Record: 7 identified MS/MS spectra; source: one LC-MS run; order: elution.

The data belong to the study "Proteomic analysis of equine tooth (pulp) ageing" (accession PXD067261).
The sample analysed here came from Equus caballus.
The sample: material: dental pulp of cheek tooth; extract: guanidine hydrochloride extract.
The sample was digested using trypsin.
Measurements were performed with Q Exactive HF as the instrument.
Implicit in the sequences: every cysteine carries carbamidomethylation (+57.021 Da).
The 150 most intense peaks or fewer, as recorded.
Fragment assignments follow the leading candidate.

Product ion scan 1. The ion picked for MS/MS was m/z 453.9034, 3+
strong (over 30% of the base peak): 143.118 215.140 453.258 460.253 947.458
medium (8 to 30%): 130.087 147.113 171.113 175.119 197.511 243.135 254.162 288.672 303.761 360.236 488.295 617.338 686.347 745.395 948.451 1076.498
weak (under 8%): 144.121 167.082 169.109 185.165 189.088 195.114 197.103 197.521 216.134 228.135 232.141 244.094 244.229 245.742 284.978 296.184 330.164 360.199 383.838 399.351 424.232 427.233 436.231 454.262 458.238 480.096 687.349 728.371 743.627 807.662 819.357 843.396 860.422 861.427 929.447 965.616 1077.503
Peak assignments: 147.11 [y1 +K], 360.24 [y3 +GR], 488.30 [y4 +Q], 617.34 [y5 +E], 745.40 [y6 +Q], 860.42 [y7 +D], 947.46 [y8 +S], 1076.50 [y9 +E], 171.11 [b2 +AV], 130.09 [y1-NH3], 728.37 [y6-NH3], 843.40 [y7-NH3], 929.45 [y8-H2O], 143.12 [a2], 215.14 [IE-CO internal], 243.14 [IE internal], 244.09 [DQ internal], 330.16 [IES internal], 144.12 [a2 13C], 861.43 [y7 13C], 1077.50 [y9 13C]
Hits:
- AVIESDQEQGRK | 0.99

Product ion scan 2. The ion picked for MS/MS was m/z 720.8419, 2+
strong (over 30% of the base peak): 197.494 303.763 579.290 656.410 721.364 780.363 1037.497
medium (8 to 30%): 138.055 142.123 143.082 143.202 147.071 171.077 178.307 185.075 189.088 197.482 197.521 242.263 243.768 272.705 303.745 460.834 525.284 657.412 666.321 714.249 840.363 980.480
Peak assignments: 579.29 [y5], 666.32 [y6 +S], 780.36 [y7 +N], 980.48 [y9 +SI], 1037.50 [y10 +G], 189.09 [b2 +ST], 171.08 [b2-H2O]
Hits:
- STSQGSINSPGYSR | 0.90

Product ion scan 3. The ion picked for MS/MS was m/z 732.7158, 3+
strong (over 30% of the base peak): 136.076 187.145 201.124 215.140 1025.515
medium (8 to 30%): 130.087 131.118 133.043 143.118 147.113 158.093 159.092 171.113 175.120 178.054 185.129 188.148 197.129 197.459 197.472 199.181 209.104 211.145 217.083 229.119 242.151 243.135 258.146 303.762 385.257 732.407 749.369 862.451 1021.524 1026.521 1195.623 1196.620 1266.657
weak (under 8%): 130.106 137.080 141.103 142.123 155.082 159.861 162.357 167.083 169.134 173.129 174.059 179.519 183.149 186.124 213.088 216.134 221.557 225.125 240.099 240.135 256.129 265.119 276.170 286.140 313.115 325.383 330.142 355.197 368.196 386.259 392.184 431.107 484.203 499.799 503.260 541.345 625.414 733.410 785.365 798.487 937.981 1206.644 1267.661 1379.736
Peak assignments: 147.11 [y1 +K], 749.37 [y6], 862.45 [y7 +L], 1025.52 [y8 +Y], 1195.62 [y10 +GI], 1266.66 [y11 +A], 1379.74 [y12 +L], 215.14 [b2 +TL], 130.09 [y1-NH3], 258.15 [y2-H2O], 197.13 [b2-H2O], 187.15 [a2], 143.12 [GI-CO internal], 171.11 [GI internal], 185.13 [LA internal], 216.13 [SK internal], 217.08 [ES internal], 225.13 [LE-H2O internal], 242.15 [LQ internal], 243.14 [LE internal], 330.14 [QGSG internal], 133.04 [Imm-C(cam)], 136.08 [Imm-Y], 137.08 [Imm-Y 13C], 188.15 [a2 13C], 1026.52 [y8 13C], 1196.62 [y10 13C], 1267.66 [y11 13C]
Hits:
- TLLQGSGCLAGIYLEESKEK | 0.90

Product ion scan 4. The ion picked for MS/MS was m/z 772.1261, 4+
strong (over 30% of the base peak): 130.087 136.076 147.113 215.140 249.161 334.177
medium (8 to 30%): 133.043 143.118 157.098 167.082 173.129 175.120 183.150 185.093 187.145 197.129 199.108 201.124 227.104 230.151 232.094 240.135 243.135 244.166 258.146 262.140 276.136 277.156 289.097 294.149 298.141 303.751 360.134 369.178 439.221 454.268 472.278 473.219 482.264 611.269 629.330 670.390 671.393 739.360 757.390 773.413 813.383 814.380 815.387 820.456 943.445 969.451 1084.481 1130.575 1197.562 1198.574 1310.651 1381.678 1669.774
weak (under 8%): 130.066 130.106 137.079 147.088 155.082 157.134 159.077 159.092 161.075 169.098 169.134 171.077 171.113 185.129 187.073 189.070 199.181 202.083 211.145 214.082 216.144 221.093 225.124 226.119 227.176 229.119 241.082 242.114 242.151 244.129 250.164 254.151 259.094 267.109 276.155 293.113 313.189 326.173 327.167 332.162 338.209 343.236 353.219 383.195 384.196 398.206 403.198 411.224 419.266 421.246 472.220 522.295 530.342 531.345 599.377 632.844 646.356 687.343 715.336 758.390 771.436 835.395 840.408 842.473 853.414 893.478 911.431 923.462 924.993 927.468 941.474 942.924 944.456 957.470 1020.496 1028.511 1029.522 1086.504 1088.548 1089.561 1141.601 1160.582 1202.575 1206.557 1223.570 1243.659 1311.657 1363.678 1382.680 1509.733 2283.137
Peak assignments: 147.11 [y1 +K], 294.15 [y2 +M[Oxidation]], 957.47 [y8], 1086.50 [y9 +E], 1223.57 [y10 +H], 942.92 [y17++], 169.10 [b2 +AP], 298.14 [b3 +E], 369.18 [b4 +A], 482.26 [b5 +L], 629.33 [b6 +F], 757.39 [b7 +Q], 941.47 [b9 +PS], 1088.55 [b10 +F], 130.09 [y1-NH3], 230.15 [y2-CH4SO], 276.14 [y2-H2O], 343.24 [y3-CH4SO], 893.48 [y8-CH4SO], 1206.56 [y10-NH3], 923.46 [b9-H2O], 454.27 [a5], 758.39 [b7 13C], 1089.56 [b10 13C]
Hits:
- APEALFQPSFLGMESSGIHETTFNSIM[Oxidation]K | 0.90
Likely co-fragmented peptide: LYGISLCQAILDETKGDYEK/3 at m/z 772.72, with 276.16 [y2], 277.16 [b2], 334.18 [b3], 439.22 [y3], 611.27 [y5], 739.36 [y6], 840.41 [y7], 969.45 [y8], 1084.48 [y9], 1197.56 [y10], 1310.65 [y11], 1669.77 [y14]

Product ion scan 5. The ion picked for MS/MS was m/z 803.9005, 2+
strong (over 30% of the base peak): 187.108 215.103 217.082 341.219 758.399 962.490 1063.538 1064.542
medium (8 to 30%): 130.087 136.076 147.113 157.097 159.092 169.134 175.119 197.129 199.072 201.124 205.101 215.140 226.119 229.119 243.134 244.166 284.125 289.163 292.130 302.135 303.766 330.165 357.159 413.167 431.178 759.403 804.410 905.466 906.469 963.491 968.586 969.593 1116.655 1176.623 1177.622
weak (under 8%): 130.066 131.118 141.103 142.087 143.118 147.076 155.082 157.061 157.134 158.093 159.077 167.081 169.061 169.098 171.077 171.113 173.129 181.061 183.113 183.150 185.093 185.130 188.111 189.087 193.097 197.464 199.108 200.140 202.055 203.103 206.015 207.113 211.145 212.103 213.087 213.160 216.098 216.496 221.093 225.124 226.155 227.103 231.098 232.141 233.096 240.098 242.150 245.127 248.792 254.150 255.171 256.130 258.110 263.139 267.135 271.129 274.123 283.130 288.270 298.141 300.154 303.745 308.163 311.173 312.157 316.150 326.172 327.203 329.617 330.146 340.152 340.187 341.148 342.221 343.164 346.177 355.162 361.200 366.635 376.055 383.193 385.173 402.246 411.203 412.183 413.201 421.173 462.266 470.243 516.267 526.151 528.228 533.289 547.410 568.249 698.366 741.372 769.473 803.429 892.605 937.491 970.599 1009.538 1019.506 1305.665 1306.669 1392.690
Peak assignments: 175.12 [y1 +R], 232.14 [y2 +G], 289.16 [y3 +G], 402.25 [y4 +L], 533.29 [y5 +M], 758.40 [y7 +PQ], 905.47 [y8 +F], 962.49 [y9 +G], 1063.54 [y10 +T], 1176.62 [y11 +L], 1305.67 [y12 +E], 1392.69 [y13 +S], 215.10 [b2 +DV], 302.14 [b3 +S], 431.18 [b4 +E], 158.09 [y1-NH3], 741.37 [y7-NH3], 284.13 [b3-H2O], 413.17 [b4-H2O], 187.11 [a2], 143.12 [LG-CO internal], 159.08 [TG internal], 171.11 [LG internal], 189.09 [SE-CO internal], 197.13 [LT-H2O internal], 199.07 [SE-H2O internal], 215.14 [LT internal], 217.08 [SE internal], 225.12 [EL-H2O internal], 226.12 [PQ internal], 243.13 [EL internal], 245.13 [FP internal], 298.14 [VSE-H2O internal], 312.16 [SEL-H2O internal], 316.15 [VSE internal], 330.17 [SEL internal], 357.16 [PQM internal], 470.24 [PQML internal], 188.11 [a2 13C], 759.40 [y7 13C], 906.47 [y8 13C], 963.49 [y9 13C], 1064.54 [y10 13C], 1177.62 [y11 13C], 1306.67 [y12 13C]
Hits:
- DVSELTGFPQMLGGR | 0.99

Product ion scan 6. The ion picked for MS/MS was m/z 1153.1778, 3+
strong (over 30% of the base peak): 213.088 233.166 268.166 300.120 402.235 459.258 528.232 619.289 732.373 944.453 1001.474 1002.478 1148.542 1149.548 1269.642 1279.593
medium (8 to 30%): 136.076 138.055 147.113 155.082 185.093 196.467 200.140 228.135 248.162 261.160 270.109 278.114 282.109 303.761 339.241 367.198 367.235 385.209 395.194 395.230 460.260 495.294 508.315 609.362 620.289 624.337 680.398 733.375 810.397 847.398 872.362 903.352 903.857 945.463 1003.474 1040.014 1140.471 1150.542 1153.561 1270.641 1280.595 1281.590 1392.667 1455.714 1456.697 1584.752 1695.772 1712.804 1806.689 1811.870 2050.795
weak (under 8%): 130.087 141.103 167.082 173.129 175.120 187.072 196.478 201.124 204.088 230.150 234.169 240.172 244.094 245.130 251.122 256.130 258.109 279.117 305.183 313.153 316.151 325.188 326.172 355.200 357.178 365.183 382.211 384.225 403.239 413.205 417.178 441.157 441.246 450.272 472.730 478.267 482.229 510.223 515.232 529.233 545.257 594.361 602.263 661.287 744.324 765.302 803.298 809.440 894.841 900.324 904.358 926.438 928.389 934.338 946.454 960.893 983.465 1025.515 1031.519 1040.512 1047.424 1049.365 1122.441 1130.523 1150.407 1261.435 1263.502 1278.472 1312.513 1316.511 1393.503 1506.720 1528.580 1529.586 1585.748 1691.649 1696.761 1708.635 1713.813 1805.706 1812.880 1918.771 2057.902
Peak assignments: 147.11 [y1 +K], 248.16 [y2 +T], 305.18 [y3 +G], 402.24 [y4 +P], 459.26 [y5 +G], 619.29 [y6 +C], 732.37 [y7 +I], 847.40 [y8 +D], 944.45 [y9 +P], 472.73 [y9++], 1001.47 [y10 +G], 1148.54 [y11 +F], 1279.59 [y12 +M], 1392.67 [y13 +I], 1506.72 [y14 +N], 2057.90 [y19], 261.16 [b2 +LF], 130.09 [y1-NH3], 230.15 [y2-H2O], 384.23 [y4-H2O], 385.21 [y4-NH3], 441.25 [y5-H2O], 602.26 [y6-NH3], 926.44 [y9-H2O], 983.47 [y10-H2O], 1130.52 [y11-H2O], 233.17 [a2], 155.08 [GP internal], 173.13 [SL-CO internal], 185.09 [PD-CO internal], 200.14 [NI-CO internal], 201.12 [SL internal], 213.09 [PD internal], 228.14 [NI internal], 244.09 [DQ internal], 245.13 [FP internal], 251.12 [MF-CO internal], 256.13 [PGT internal], 270.11 [GPD internal], 278.11 [YN internal], 279.12 [MF internal], 282.11 [PDS-H2O internal], 300.12 [PDS internal], 313.15 [GPGT internal], 316.15 [DSL internal], 326.17 [PDI internal], 357.18 [LDQ internal], 413.21 [PDSL internal], 417.18 [FGPD internal], 441.16 [DMHG internal], 528.23 [PDSLD internal], 136.08 [Imm-Y], 234.17 [a2 13C], 403.24 [y4 13C], 460.26 [y5 13C], 529.23 [PDSLD internal 13C], 620.29 [y6 13C], 733.38 [y7 13C], 945.46 [y9 13C], 1002.48 [y10 13C], 1003.47 [y10 13C2], 1149.55 [y11 13C], 1150.54 [y11 13C2], 1280.60 [y12 13C], 1281.59 [y12 13C2]
Hits:
- LFPDSLDQTDMHGDSEYNIMFGPDICGPGTK | 0.99

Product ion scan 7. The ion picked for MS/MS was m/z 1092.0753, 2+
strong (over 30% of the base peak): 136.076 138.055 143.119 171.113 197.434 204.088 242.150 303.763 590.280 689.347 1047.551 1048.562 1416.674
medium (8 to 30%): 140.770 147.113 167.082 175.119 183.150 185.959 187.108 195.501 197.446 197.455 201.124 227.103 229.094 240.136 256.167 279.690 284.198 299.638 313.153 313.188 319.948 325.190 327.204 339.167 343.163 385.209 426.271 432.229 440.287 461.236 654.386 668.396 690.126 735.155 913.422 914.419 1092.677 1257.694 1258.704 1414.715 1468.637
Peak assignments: 147.11 [y1 +K], 461.24 [y4 +NAE], 590.28 [y5 +E], 689.35 [y6 +V], 1416.67 [y12], 171.11 [b2 +VA], 284.20 [b3 +I], 426.27 [b5 +AA], 668.40 [b7 +LE], 143.12 [a2], 256.17 [AIA internal], 327.20 [NLV internal], 343.16 [VEN internal], 385.21 [AALE internal]
Hits:
- VAIAALEVLEEENLVENAEK | 0.90